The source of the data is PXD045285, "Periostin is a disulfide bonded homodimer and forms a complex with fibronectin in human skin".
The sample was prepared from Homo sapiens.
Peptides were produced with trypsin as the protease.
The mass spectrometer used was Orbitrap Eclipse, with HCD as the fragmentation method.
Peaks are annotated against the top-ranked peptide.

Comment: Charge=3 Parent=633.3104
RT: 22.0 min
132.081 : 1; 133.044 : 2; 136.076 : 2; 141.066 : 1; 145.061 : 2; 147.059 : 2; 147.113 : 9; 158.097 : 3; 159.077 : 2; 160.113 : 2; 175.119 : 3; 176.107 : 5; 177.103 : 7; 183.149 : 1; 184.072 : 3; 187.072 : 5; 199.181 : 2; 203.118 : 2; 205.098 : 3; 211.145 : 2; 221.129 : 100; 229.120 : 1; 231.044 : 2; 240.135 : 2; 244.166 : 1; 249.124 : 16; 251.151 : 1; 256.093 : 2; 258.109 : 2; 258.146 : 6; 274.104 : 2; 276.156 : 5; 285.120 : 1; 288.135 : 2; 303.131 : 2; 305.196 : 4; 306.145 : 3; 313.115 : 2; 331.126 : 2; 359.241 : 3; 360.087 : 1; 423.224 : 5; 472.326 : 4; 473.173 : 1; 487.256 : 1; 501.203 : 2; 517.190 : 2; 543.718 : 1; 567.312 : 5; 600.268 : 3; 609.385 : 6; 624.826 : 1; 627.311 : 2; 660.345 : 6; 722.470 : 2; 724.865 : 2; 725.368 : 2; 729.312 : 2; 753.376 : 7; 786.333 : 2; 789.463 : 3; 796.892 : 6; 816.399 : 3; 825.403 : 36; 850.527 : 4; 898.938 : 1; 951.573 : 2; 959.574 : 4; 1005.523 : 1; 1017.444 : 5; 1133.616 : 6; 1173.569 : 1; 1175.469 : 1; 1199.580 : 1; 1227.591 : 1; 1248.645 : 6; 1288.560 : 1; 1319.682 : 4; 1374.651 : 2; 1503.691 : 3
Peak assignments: int(GS) at 145.061; y(1) at 147.113; int(GE-CO) at 159.077; int(FG-CO) at 177.103; int(PL-CO) at 183.149; int(GE) at 187.072; int(FG) at 205.098; int(PL) at 211.145; a(2) at 221.129; b(2) at 249.124; int(SGE-H2O) at 256.093; int(GEA) at 258.109; y(2)-H2O at 258.146; int(SGE) at 274.104; y(2) at 276.156; b(3)-H2O at 288.135; b(3) at 306.145; int(GSGE) at 331.126; y(3) at 423.224; int(PLFE) at 487.256; y(9)++ at 567.312; y(10)++ at 624.826; parent-H2O+++ at 627.311; y(11)++ at 660.345; y(12)++ at 724.865; y(12)++ isotope at 725.368; y(13)++ at 753.376; y(6) at 789.463; y(14)++ at 796.892; y(15)-H2O++ at 816.399; y(15)++ at 825.403; y(16)++ at 898.938; y(8) at 959.574; y(9) at 1133.616; y(10) at 1248.645; y(11) at 1319.682
Possible identities:
* TFGSGEADC[Propionamide]GLRPLFEK	highly likely
Calculated mass: 1896.9040 Da; Precursor mass error: +2.8 ppm; Backbone bonds with an ion: 13 of 16; Protein: Prothrombin (F2, P00734); Protein positions: 328-344; Protein's organism: Homo sapiens; Neutral mass: 1896.909 Da